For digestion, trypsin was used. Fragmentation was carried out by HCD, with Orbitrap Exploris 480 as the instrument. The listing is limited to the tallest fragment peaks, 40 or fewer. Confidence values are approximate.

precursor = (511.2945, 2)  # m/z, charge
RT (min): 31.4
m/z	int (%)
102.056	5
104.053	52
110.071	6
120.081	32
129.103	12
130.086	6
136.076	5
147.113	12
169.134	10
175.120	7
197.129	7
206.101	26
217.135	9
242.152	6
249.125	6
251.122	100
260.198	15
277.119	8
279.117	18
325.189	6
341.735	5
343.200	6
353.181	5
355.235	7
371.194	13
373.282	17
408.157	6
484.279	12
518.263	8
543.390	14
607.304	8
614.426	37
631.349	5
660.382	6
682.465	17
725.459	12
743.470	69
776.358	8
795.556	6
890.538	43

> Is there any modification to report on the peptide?
No.

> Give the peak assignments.
147.113 = y1, 260.198 = y2, 373.282 = y3, 543.390 = y5, 614.426 = y6, 743.470 = y7, 890.538 = y8, 279.117 = b2, 408.157 = b3, 129.103 = y1-H2O, 130.086 = y1-NH3, 725.459 = y7-H2O, 251.122 = a2, 242.152 = internal-AGI, 249.125 = internal-FE-CO, 277.119 = internal-FE, 355.235 = internal-AGII, 371.194 = internal-EAGI, 102.056 = imm E, 104.053 = imm M, 120.081 = imm F

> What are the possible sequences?
MFEAGIILK
Match confidence: near certain

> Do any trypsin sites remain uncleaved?
No, none.